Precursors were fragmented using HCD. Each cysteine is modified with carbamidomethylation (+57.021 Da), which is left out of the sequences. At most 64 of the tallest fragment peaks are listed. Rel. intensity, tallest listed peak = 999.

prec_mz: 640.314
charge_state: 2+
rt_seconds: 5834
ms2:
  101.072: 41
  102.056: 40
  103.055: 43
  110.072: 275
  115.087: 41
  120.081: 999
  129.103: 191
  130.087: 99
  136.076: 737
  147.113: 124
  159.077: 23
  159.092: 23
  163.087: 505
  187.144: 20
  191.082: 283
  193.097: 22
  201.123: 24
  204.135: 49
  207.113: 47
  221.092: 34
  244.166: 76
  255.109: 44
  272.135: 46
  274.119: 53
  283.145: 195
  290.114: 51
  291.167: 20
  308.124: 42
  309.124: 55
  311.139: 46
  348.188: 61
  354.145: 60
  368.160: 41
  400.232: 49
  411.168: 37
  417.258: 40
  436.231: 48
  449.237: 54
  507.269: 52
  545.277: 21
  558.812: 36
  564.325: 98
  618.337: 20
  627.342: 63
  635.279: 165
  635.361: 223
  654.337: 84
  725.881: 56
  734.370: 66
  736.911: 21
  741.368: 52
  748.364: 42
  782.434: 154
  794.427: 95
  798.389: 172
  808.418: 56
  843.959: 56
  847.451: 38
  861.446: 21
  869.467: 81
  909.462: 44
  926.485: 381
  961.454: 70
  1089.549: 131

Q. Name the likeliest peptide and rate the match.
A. [Carbamyl]-FYGSFAFNRK
Probability: 0.99

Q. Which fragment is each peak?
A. immonium F (120.081); y1-H2O (129.103); y1-NH3 (130.087); immonium Y (136.076); y1 (147.113); a1 (163.087); b1 (191.082); internal-YG-CO (193.097); internal-YG (221.092); internal-YGS-H2O (290.114); internal-YGS (308.124); b2 (354.145); y3-NH3 (400.232); b3 (411.168); y3 (417.258); y9 2+ (545.277); y4 (564.325); y5-NH3 (618.337); y5 (635.361); y6 (782.434); y7 (869.467); y8-NH3 (909.462); y8 (926.485); y9 (1089.549)